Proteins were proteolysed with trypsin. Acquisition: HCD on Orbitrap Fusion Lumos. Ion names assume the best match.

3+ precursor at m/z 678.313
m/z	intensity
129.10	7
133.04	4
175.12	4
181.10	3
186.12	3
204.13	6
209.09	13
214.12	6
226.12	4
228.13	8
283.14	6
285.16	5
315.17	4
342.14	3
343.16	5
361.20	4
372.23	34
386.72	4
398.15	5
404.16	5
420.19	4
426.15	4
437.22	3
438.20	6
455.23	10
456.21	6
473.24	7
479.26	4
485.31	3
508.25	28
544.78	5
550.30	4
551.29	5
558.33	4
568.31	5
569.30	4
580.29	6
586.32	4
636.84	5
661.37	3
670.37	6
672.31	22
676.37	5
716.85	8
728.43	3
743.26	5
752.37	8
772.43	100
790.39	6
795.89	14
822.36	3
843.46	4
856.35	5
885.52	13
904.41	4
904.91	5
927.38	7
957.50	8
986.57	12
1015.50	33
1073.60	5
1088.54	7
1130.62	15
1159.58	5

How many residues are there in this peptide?
The peptide has 19 residues.

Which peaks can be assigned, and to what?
{"204.13": "y2 +GK", "372.23": "y4 +PA", "485.31": "y5 +I", "728.43": "y7 +DK", "843.46": "y8 +D", "957.50": "y9 +N", "479.26": "y9++", "1088.54": "y10 +M", "544.78": "y10++", "1159.58": "y11 +A", "580.29": "y11++", "636.84": "y12++ +L", "716.85": "y13++ +C[Carbamidomethyl]", "752.37": "y14++ +A", "795.89": "y15++ +S", "904.41": "y17++ +GC[Carbamidomethyl]", "226.12": "b2 +QP", "283.14": "b3 +G", "129.10": "y1-H2O", "186.12": "y2-H2O", "209.09": "b2-NH3", "426.15": "b4-NH3", "743.26": "b7-H2O", "856.35": "b8-H2O", "927.38": "b9-H2O", "822.36": "b15-H2O++", "672.31": "parent-H2O+++", "133.04": "imm C(cam)", "904.91": "y17++ isotope"}

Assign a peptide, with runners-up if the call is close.
QPGC[Carbamidomethyl]SAC[Carbamidomethyl]LAMNDDKIPAGK
Assignment confidence: 0.99
Close rivals: none

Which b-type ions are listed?
b2 and b3.

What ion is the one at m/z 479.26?
The ion y9++ accounts for m/z 479.26: the last 9 residues (NDDKIPAGK), charge 2+.